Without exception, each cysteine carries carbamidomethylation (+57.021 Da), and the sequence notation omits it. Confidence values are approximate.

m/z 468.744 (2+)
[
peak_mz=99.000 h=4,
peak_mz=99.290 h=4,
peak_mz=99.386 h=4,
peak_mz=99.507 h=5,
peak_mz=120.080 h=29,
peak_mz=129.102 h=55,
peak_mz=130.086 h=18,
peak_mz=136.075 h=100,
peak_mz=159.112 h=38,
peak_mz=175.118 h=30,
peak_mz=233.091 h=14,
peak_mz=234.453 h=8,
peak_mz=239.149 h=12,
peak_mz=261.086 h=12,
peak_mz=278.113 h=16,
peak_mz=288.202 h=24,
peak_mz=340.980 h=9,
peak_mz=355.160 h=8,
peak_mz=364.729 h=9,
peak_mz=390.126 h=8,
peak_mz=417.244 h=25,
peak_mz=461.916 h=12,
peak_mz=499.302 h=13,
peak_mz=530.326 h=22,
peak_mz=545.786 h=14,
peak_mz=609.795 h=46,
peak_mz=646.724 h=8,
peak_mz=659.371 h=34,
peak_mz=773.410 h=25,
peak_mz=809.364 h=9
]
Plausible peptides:
- YNEIEIR, near certain
Mods: none
Elemental formula: C41H65N11O14
Calculated monoisotopic mass: 935.4712 Da
Protein match: Conserved exported protein (MSMEI_5632, I7G8U1)
Location: 72-78
Organism: Mycolicibacterium smegmatis
Order taken from the database: none
Marked peaks: 175.118 [y1], 288.202 [y2], 417.244 [y3], 530.326 [y4], 659.371 [y5], 773.410 [y6], 278.113 [b2], 261.086 [b2-NH3], 390.126 [b3-NH3], 136.075 [immonium Y]

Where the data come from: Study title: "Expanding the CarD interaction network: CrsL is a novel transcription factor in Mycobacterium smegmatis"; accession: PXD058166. Species of origin: Mycolicibacterium smegmatis. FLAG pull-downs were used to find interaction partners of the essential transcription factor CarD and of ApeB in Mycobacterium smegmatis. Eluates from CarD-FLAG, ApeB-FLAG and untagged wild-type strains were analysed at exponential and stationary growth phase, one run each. Sample details: material: cells; genotype: CarD-FLAG; treatment: anhydrotetracycline induction; dose: 1 ng/mL anhydrotetracycline; time: stationary phase (24 h); medium: Middlebrook 7H9 with 0.2% glycerol and 0.05% Tween 80; extract: anti-FLAG immunoprecipitation eluate. Digested with trypsin. Instrument used: Orbitrap Fusion Lumos. Fragmentation used: HCD.